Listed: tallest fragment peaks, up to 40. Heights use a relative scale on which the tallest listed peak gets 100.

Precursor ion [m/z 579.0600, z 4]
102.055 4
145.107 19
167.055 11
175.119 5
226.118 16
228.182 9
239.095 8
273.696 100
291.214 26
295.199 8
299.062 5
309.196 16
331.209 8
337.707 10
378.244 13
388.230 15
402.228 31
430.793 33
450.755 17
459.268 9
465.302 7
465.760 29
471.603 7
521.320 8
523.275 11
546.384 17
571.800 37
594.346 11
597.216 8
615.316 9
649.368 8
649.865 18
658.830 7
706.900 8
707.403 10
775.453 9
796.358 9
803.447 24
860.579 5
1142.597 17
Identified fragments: 291.214 = y1+, 378.244 = y2+, 860.579 = y5+, 430.793 = y5++, 309.196 = b3++, 337.707 = b4++, 803.447 = b5+, 402.228 = b5++, 450.755 = b6++, 465.302 = y6-H3PO4++, 594.346 = y8-H3PO4++, 706.900 = y10-H3PO4++, 775.453 = a5+, 102.055 = imm(E), 145.107 = intact tag, 707.403 = y10-H3PO4++ iso1
Match: (+144.10)-K(+144.10)AEGEPQEES(+79.97)PLK(+144.10)SK(+144.10) [99%]
PTMs: an iTRAQ 4-plex tag on the N-terminus, an iTRAQ 4-plex tag on K1, phosphorylation on S10, an iTRAQ 4-plex tag on K13 and an iTRAQ 4-plex tag on K15
Chemical formula: C86[13C]12H166N23[15N]4O34P
Theoretical neutral mass: 2312.2112 Da
Precursor mass error: -0.1 ppm
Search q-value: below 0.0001
Taxon: Mus musculus
Measured neutral mass: 2312.211 Da

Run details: Sample: Mus musculus. Urea/thiourea lysis, reduction/alkylation, trypsin digestion, 4-plex iTRAQ labelling, phosphopeptide enrichment into single, multi and non-phosphorylated pools, offline HILIC fractionation (10 fractions), DDA on Q Exactive Plus. Sample details: material: primary astrocytes; extract: singly phosphorylated peptides; fraction: 2. enzyme=trypsin.